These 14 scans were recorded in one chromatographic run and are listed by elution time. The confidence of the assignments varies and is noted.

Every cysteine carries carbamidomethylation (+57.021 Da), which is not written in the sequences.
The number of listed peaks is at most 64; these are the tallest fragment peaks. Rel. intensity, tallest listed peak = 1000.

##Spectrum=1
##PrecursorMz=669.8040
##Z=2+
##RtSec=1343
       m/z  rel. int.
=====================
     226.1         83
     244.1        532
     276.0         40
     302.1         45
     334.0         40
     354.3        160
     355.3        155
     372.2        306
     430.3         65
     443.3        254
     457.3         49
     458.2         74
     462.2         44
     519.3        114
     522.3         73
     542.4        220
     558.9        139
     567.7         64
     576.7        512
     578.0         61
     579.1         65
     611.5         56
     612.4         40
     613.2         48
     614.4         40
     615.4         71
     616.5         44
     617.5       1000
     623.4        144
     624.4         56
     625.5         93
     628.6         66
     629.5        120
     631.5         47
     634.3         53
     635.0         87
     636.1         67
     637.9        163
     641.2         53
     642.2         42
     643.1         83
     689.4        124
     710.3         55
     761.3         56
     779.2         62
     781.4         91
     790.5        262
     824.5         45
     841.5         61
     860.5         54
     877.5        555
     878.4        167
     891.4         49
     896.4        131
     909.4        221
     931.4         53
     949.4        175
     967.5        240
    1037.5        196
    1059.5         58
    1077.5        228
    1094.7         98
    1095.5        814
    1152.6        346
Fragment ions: 244.1 = y2 +PK, 372.2 = y3 +Q, 443.3 = y4 +A, 542.4 = y5 +V, 689.4 = y6 +M(ox), 790.5 = y7 +T, 877.5 = y8 +S, 1037.5 = y9 +C, 519.3 = y9^2, 1152.6 = y10 +N(deam), 576.7 = y10^2, 302.1 = b3 +SVN(deam), 462.2 = b4 +C, 896.4 = b8, 967.5 = b9 +A, 1095.5 = b10 +Q, 354.3 = y3-H2O, 860.5 = y8-NH3, 617.5 = y11-H2O^2, 779.2 = b7-H2O, 949.4 = b9-H2O, 1077.5 = b10-H2O, 878.4 = y8 iso1
ID: SVN(deam)CSTM(ox)VAQPK
Confidence in the match: 0.99
Calculated mass: 1337.5955 Da; Precursor mass error: -1.6 ppm; Protein: Septin (Septin7, A2VCW8); Location: 14-25; Observed mass: 1337.593 Da

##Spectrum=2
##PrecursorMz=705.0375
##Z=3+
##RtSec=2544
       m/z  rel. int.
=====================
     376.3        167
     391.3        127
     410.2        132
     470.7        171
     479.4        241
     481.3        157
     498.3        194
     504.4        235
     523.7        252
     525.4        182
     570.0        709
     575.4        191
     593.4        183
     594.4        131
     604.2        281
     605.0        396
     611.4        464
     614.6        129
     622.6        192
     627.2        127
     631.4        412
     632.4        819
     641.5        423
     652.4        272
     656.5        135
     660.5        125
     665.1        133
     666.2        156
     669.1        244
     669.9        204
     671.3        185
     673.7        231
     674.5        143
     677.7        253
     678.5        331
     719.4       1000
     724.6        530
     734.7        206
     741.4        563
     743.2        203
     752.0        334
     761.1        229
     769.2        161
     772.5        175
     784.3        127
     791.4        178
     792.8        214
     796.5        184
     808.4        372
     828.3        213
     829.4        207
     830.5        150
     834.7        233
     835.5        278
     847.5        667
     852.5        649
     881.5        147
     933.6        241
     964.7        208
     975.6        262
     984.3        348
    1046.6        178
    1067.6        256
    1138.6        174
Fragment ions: 376.3 = y3 +QTK, 504.4 = y4 +Q, 575.4 = y5 +A, 632.4 = y6 +G, 719.4 = y7 +S, 847.5 = y8 +Q, 975.6 = y9 +Q, 1046.6 = y10 +A, 631.4 = y12^2 +SQ, 752.0 = y14^2 +LQ, 808.4 = y15^2 +L, 498.3 = b5, 611.4 = b6 +L, 724.6 = b7 +L, 852.5 = b8 +Q, 1067.6 = b10 +SQ, 1138.6 = b11 +A, 570.0 = b11^2, 741.4 = b14^2 +QQS, 933.6 = b18^2, 984.3 = b19^2 +T, 481.3 = b5-NH3, 593.4 = b6-H2O, 835.5 = b8-NH3, 761.1 = b15-H2O^2, 796.5 = b16-H2O^2
ID: (fo)-KAAAQLLQSQAQQSGAQQTK
Confidence in the match: 0.55
Also possible: K(fo)AAAQLLQSQAQQSGAQQTK (confidence 0.20); something unlisted (confidence 0.25)
Localization is not certain.
Observed mass: 2112.091 Da

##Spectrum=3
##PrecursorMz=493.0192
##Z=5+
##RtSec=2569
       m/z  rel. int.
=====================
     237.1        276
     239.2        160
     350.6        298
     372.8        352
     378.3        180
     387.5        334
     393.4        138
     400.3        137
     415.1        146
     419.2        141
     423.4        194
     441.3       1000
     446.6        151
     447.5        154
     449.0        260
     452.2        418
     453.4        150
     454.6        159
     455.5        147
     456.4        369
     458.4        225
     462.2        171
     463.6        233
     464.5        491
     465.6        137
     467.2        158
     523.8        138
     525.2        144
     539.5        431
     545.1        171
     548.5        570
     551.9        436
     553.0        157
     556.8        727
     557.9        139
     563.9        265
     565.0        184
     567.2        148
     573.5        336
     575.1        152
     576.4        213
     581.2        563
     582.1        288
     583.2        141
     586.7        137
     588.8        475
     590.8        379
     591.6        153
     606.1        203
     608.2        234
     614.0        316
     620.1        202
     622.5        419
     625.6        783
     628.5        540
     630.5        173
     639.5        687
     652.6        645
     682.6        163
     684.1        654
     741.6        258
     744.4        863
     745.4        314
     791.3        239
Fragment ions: none made
ID: unassigned
Observed mass: 2460.060 Da

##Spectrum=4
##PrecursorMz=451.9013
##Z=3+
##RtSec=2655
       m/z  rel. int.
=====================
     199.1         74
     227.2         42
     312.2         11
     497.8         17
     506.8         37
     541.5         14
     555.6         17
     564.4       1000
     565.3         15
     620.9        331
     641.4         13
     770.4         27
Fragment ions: 641.4 = y5, 770.4 = y6 +E, 506.8 = y8^2 +EI, 564.4 = y9^2 +D, 620.9 = y10^2 +L, 227.2 = b2 +IL, 199.1 = a2
ID: ILDEIEEHS(fo)IK
Confidence in the match: 0.85
Also possible: something unlisted (confidence 0.15)
Calculated mass: 1352.6824 Da; Precursor mass error: -0.2 ppm; Observed mass: 1352.682 Da

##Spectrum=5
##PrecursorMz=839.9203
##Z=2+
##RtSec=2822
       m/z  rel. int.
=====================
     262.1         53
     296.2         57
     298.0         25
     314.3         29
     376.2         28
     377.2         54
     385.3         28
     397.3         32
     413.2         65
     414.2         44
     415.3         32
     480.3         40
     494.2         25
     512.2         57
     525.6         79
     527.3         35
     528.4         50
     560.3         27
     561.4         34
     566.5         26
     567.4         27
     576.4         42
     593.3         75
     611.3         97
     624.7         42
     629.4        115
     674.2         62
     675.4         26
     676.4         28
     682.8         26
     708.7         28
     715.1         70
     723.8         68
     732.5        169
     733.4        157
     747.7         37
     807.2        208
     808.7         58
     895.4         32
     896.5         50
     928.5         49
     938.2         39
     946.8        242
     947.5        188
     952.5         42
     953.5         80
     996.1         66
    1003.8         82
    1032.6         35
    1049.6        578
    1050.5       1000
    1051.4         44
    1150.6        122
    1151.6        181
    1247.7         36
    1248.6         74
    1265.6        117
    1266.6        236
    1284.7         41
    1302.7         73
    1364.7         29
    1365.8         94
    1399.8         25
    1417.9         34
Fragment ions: 262.1 = y2 +SR, 377.2 = y3 +N(deam), 561.4 = y5 +AI, 676.4 = y6 +D, 733.4 = y7 +G, 896.5 = y8 +Y, 953.5 = y9 +G, 1050.5 = y10 +P, 1151.6 = y11 +T, 576.4 = y11^2, 1266.6 = y12 +D, 1365.8 = y13 +V, 314.3 = b3 +LTV, 413.2 = b4 +V, 528.4 = b5 +D, 629.4 = b6 +T, 1003.8 = b10, 1302.7 = b13 +DAI, 1417.9 = b14 +N(deam), 1032.6 = y10-H2O, 1248.6 = y12-H2O, 296.2 = b3-H2O, 611.3 = b6-H2O, 928.5 = b9-H2O, 1284.7 = b13-H2O, 1399.8 = b14-H2O, 385.3 = a4, 1051.4 = y10 iso1
ID: LTVVDTPGYGDAIN(deam)SR
Confidence in the match: 0.99
Calculated mass: 1677.8210 Da; Precursor mass error: +3.0 ppm; Observed mass: 1677.826 Da

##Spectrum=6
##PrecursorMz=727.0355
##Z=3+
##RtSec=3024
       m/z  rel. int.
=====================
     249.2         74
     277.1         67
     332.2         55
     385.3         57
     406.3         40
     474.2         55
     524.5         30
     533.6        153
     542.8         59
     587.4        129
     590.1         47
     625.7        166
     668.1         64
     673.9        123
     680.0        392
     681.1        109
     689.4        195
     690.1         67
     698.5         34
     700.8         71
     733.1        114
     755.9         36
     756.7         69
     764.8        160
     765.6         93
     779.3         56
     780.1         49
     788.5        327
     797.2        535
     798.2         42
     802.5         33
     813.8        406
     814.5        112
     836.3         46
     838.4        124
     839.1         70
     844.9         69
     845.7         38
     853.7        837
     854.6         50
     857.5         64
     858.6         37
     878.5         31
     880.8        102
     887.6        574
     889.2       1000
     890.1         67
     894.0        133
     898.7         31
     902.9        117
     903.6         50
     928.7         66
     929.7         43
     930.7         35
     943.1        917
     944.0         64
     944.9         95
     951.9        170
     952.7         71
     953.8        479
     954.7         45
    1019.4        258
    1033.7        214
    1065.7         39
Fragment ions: 385.3 = y3 +PLR, 857.5 = y7, 1065.7 = y9 +HA, 533.6 = y9^2, 590.1 = y10^2 +L, 625.7 = y11^2 +A, 689.4 = y12^2 +Q, 733.1 = y13^2 +S, 797.2 = y14^2 +Q, 853.7 = y15^2 +L, 889.2 = y16^2 +A, 953.8 = y17^2 +E, 1019.4 = y18^2 +M, 680.0 = y18^3, 474.2 = b5, 587.4 = b6 +L, 802.5 = b8 +QS, 944.9 = y17-NH3^2 or y17-H2O^2, 858.6 = y7 iso1
ID: AAMEALQSQALHATS(fo)QQPLR
Confidence in the match: 0.60
Also possible: AAMEALQSQALHAT(fo)SQQPLR (confidence 0.10); something unlisted (confidence 0.30)
Localization is not certain.
Observed mass: 2178.085 Da

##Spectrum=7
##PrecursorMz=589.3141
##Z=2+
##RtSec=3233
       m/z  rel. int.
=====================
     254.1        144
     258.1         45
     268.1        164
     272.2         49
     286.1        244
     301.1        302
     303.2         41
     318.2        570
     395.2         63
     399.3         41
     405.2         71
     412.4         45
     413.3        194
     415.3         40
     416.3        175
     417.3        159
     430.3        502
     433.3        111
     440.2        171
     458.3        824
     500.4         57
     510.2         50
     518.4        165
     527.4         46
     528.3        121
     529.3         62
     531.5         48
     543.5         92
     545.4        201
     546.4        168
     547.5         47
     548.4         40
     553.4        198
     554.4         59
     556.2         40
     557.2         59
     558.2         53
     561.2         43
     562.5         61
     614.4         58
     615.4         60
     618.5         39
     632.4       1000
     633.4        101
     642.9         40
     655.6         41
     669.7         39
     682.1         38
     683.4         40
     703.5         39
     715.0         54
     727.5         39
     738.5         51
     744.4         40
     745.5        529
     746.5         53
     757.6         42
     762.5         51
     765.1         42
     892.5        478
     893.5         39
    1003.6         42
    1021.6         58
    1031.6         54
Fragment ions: 303.2 = y2 +QR, 416.3 = y3 +L, 545.4 = y4 +E, 632.4 = y5 +S, 745.5 = y6 +L, 892.5 = y7 +F, 1021.6 = y8 +E, 286.1 = b2 +K(fo)E, 433.3 = b3 +F, 546.4 = b4 +L, 633.4 = b5 +S, 762.5 = b6 +E, 399.3 = y3-NH3, 527.4 = y4-H2O, 614.4 = y5-H2O, 727.5 = y6-H2O, 268.1 = b2-H2O, 415.3 = b3-H2O, 744.4 = b6-H2O, 258.1 = a2, 405.2 = a3, 518.4 = a4, 528.3 = b4-H2O or y4-NH3, 547.5 = b4 iso1, 746.5 = y6 iso1, 893.5 = y7 iso1
ID: K(fo)EFLSELQR
Confidence in the match: 0.65
Also possible: (fo)-KEFLSELQR (confidence 0.20)
Localization is not certain.
Protein: Septin-8 (Septin8, B0BNF1); Location: 331-339; Observed mass: 1176.614 Da

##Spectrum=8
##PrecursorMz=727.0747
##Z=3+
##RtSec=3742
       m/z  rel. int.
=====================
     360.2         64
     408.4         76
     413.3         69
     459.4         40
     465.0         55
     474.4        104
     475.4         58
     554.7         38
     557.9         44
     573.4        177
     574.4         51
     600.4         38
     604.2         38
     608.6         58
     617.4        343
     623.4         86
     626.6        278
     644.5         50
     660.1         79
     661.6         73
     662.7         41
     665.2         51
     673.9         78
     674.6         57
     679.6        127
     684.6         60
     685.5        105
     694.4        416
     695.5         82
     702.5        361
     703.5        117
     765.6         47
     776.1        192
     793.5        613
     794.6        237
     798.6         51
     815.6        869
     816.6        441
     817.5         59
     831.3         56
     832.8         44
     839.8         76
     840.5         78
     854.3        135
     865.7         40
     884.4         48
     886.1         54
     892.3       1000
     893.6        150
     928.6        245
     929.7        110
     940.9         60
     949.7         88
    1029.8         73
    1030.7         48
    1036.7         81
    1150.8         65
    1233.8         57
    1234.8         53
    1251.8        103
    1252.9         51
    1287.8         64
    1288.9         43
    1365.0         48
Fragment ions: 360.2 = y3 +GKR, 474.4 = y4 +N, 573.4 = y5 +V, 702.5 = y6 +E, 815.6 = y7 +I, 408.4 = y7^2, 928.6 = y8 +I, 465.0 = y8^2, 1029.8 = y9 +T, 1287.8 = y12 +GSN, 644.5 = y12^2, 679.6 = y19^3, 413.3 = b3 +(fo)-DRL, 623.4 = b5 +PL, 793.5 = b7 +AV, 949.7 = b9 +VG, 1036.7 = b10 +S, 1150.8 = b11 +N, 1251.8 = b12 +T, 626.6 = b12^2, 1365.0 = b13 +I, 798.6 = y7-NH3, 1233.8 = b12-H2O, 617.4 = b12-H2O^2, 694.4 = y13^2 or b6, 574.4 = y5 iso1, 703.5 = y6 iso1, 794.6 = b7 iso1, 816.6 = y7 iso1, 929.7 = y8 iso1, 1030.7 = y9 iso1, 1234.8 = b12-H2O iso1, 1252.9 = b12 iso1, 1288.9 = y12 iso1
ID: (fo)-DRLPLAVVGSNTIIEVNGKR
Confidence in the match: 0.80
Also possible: something unlisted (confidence 0.20)
Observed mass: 2178.202 Da

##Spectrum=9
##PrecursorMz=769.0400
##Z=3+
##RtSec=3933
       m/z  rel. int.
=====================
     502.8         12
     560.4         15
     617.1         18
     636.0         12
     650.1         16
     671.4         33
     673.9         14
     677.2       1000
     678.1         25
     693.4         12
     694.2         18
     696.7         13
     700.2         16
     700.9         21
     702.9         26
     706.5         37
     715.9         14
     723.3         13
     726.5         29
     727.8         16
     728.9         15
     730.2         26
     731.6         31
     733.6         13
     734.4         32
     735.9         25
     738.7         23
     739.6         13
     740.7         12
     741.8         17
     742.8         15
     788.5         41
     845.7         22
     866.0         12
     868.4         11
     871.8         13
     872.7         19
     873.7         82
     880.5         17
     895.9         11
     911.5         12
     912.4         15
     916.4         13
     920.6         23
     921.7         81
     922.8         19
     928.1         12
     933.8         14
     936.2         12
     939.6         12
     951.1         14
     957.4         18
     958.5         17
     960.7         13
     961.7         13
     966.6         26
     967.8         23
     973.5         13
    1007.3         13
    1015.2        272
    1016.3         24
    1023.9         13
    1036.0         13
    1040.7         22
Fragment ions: 873.7 = y15^2, 966.6 = y16^2 +W, 1015.2 = y17^2 +P, 677.2 = y17^3, 706.5 = b12-H2O^2
ID: LYPWGIVEVEN(deam)QAHCDFVK
Confidence in the match: 0.80
Also possible: LYPWGIVEVENQ(deam)AHCDFVK (confidence 0.10)
Localization is not certain.
Observed mass: 2304.098 Da

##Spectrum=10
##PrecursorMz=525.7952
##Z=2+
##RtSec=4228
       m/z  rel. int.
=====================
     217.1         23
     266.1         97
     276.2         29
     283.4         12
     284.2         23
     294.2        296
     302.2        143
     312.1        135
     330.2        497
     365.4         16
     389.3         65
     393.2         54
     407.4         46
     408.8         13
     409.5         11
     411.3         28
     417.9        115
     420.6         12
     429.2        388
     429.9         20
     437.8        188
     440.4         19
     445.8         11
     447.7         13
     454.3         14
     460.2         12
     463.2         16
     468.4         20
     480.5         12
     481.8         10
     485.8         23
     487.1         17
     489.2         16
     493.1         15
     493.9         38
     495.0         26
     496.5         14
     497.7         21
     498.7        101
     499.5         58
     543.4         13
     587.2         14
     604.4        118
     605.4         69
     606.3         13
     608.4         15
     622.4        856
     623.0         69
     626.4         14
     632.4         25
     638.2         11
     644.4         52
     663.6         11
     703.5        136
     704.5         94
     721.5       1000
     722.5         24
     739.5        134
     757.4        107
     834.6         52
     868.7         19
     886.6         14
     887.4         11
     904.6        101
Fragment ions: 294.2 = y2 +FK, 407.4 = y3 +L, 622.4 = y5 +NT, 721.5 = y6 +V, 834.6 = y7 +L, 417.9 = y7^2, 468.4 = y8^2 +T, 217.1 = b2 +(fo)-ST, 330.2 = b3 +L, 429.2 = b4 +V, 644.4 = b6 +NT, 757.4 = b7 +L, 904.6 = b8 +F, 276.2 = y2-H2O, 389.3 = y3-H2O, 604.4 = y5-H2O, 703.5 = y6-H2O, 312.1 = b3-H2O, 411.3 = b4-H2O, 739.5 = b7-H2O, 302.2 = a3, 722.5 = y6 iso1
ID: (fo)-STLVNTLFK
Confidence in the match: 0.90
Calculated mass: 1049.5757 Da; Precursor mass error: +0.1 ppm; Observed mass: 1049.576 Da

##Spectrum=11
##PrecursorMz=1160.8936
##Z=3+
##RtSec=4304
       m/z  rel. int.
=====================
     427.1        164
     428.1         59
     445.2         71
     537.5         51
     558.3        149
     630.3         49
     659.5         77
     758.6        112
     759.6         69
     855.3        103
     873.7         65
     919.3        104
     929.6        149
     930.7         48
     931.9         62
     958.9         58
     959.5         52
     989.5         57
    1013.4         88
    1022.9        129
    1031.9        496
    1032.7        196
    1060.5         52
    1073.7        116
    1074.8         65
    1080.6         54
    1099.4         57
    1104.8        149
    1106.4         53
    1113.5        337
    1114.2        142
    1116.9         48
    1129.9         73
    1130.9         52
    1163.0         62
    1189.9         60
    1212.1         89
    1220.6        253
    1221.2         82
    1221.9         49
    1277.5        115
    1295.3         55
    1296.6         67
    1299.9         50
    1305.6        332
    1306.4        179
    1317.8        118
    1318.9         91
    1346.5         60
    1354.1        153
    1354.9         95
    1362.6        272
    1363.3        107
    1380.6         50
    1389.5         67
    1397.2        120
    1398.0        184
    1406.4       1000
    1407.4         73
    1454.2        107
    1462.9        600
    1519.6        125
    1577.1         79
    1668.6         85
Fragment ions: 758.6 = y6, 873.7 = y7 +D, 1073.7 = y9 +AE, 537.5 = y9^2, 1317.8 = y11 +ED, 659.5 = y11^2, 855.3 = y14^2 +EFD, 919.3 = y15^2 +K, 1031.9 = y17^2 +PQ, 1113.5 = y18^2 +Y, 1220.6 = y20^2 +DV, 1305.6 = y22^2 +GI, 1114.2 = y29^3, 445.2 = b4, 558.3 = b5 +L, 929.6 = b9, 759.6 = y6 iso1, 930.7 = b9 iso1, 1074.8 = y9 iso1, 1318.9 = y11 iso1
ID: (fo)-ITSDLLSNGIDVYPQKEFDEDAEDRLVNEK
Confidence in the match: 0.35
Also possible: something unlisted (confidence 0.65)
Observed mass: 3479.659 Da

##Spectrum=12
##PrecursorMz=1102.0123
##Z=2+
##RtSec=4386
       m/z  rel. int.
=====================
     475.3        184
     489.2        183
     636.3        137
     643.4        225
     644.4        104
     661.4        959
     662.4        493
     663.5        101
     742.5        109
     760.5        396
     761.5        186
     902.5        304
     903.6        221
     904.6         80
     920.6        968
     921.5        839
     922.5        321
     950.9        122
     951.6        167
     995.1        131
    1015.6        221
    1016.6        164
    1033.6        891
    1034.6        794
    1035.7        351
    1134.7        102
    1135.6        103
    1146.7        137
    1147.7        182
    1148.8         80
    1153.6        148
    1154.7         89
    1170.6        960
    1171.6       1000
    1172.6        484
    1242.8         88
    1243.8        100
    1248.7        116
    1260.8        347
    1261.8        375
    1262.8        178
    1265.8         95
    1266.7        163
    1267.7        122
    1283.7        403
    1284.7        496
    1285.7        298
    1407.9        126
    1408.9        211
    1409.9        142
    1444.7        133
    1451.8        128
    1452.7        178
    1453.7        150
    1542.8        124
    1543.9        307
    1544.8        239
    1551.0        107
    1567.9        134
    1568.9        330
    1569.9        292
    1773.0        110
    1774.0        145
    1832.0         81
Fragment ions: 475.3 = y5, 661.4 = y7 +GE, 760.5 = y8 +V, 920.6 = y9 +C, 1033.6 = y10 +L, 1146.7 = y11 +I, 1260.8 = y12 +N, 1407.9 = y13 +F, 1567.9 = y14 +C, 489.2 = b5, 636.3 = b6 +F, 1170.6 = b10, 1283.7 = b11 +L, 1542.8 = b13 +CV, 643.4 = y7-H2O, 742.5 = y8-H2O, 902.5 = y9-H2O, 1015.6 = y10-H2O, 1242.8 = y12-H2O, 1243.8 = y12-NH3, 1153.6 = b10-NH3, 1266.7 = b11-NH3, 662.4 = y7 iso1, 761.5 = y8 iso1, 903.6 = y9-H2O iso1, 1016.6 = y10-H2O iso1, 1154.7 = b10-NH3 iso1, 1267.7 = b11-NH3 iso1
ID: (fo)-STSQGFCFNILCVGETGIGK
Confidence in the match: 0.60
Also possible: S(fo)TSQGFCFNILCVGETGIGK (confidence 0.10); STS(fo)QGFCFNILCVGETGIGK (confidence 0.10); ST(fo)SQGFCFNILCVGETGIGK (confidence 0.05)
Localization is not certain.
Protein: Septin-11 (Septin11, B3GNI6); Location: 35-54; Observed mass: 2202.010 Da

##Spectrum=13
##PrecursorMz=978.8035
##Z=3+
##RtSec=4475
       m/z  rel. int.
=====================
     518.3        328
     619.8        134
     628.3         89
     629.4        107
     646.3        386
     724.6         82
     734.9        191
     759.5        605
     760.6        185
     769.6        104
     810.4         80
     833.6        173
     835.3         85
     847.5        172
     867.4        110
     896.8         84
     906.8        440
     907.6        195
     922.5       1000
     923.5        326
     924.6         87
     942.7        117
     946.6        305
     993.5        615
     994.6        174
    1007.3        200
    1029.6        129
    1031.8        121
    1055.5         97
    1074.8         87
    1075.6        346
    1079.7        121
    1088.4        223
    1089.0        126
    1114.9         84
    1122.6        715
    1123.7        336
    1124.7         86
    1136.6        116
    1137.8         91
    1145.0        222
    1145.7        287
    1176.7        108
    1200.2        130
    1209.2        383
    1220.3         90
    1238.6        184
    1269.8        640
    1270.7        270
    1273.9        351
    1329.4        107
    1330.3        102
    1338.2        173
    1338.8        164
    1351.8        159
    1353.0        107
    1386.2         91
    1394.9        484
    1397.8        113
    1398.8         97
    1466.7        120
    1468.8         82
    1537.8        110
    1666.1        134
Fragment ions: 518.3 = y4, 646.3 = y5 +Q, 759.5 = y6 +L, 922.5 = y7 +Y, 993.5 = y8 +A, 1122.6 = y9 +E, 1269.8 = y10 +F, 1397.8 = y11 +Q, 1468.8 = y12 +A, 734.9 = y12^2, 847.5 = b7, 946.6 = b8 +V, 1075.6 = b9 +E, 1238.6 = b10 +Y, 619.8 = b10^2, 1351.8 = b11 +I, 1466.7 = b12 +D, 1537.8 = b13 +A, 769.6 = b13^2, 833.6 = b14^2 +Q, 906.8 = b15^2 +F, 1007.3 = b17^2 +EA, 1088.4 = b18^2 +Y, 1145.0 = b19^2 +L, 1209.2 = b20^2 +Q, 1273.9 = b21^2 +E, 1338.2 = b22^2 +E, 1394.9 = b23^2 +L, 1079.7 = b18-H2O^2, 1200.2 = b20-H2O^2, 1329.4 = b22-H2O^2, 760.6 = y6 iso1, 923.5 = y7 iso1, 994.6 = y8 iso1, 1123.7 = y9 iso1, 1270.7 = y10 iso1, 1398.8 = y11 iso1
ID: DDS(fo)YKPIVEYIDAQFEAYLQEELK
Confidence in the match: 0.40
Also possible: DDSYK(fo)PIVEYIDAQFEAYLQEELK (confidence 0.25); (fo)-DDSYKPIVEYIDAQFEAYLQEELK (confidence 0.20); something unlisted (confidence 0.15)
Localization is not certain.
Observed mass: 2933.389 Da

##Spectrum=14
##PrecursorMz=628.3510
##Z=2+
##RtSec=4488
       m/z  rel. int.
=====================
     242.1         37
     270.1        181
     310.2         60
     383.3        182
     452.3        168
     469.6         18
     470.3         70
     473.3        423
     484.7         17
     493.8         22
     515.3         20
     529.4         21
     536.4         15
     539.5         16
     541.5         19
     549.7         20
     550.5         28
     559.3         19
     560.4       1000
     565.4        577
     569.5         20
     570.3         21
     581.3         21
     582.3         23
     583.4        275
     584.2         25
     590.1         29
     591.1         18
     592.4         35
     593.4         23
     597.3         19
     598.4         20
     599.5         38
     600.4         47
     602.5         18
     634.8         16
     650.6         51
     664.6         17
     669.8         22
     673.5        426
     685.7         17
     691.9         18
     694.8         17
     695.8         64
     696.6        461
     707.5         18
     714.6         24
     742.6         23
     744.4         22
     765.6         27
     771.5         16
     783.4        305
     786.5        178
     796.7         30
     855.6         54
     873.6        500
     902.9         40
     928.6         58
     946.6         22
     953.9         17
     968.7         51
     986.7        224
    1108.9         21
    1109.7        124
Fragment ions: 310.2 = y2 +YK, 473.3 = y3 +Y, 560.4 = y4 +S, 673.5 = y5 +L, 786.5 = y6 +L, 873.6 = y7 +S, 986.7 = y8 +L, 493.8 = y8^2, 550.5 = y9^2 +I, 270.1 = b3 +(fo)-GAI, 383.3 = b4 +L, 470.3 = b5 +S, 583.4 = b6 +L, 696.6 = b7 +L, 783.4 = b8 +S, 946.6 = b9 +Y, 1109.7 = b10 +Y, 855.6 = y7-H2O, 968.7 = y8-H2O, 452.3 = b5-H2O, 565.4 = b6-H2O, 765.6 = b8-H2O, 928.6 = b9-H2O, 584.2 = b6 iso1
ID: (fo)-GAILSLLSYYK
Confidence in the match: 0.90
Calculated mass: 1254.6860 Da; Precursor mass error: +1.2 ppm; Protein: Glutamate receptor 3 (Gria3, P19492); Location: 141-151; Observed mass: 1254.687 Da

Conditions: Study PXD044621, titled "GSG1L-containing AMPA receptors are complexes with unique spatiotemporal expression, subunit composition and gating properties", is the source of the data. The sample derives from Rattus norvegicus. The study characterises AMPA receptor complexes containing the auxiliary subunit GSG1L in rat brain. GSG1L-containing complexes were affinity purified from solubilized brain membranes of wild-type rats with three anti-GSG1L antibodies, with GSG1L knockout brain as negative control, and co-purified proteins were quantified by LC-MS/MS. Experimental condition: material: brain membranes; extract: affinity purified protein complexes, in-gel tryptic digest. The sample was digested using trypsin. Instrument used: LTQ Orbitrap Elite. Fragment masses are of low resolution, good to about 0.5 m/z.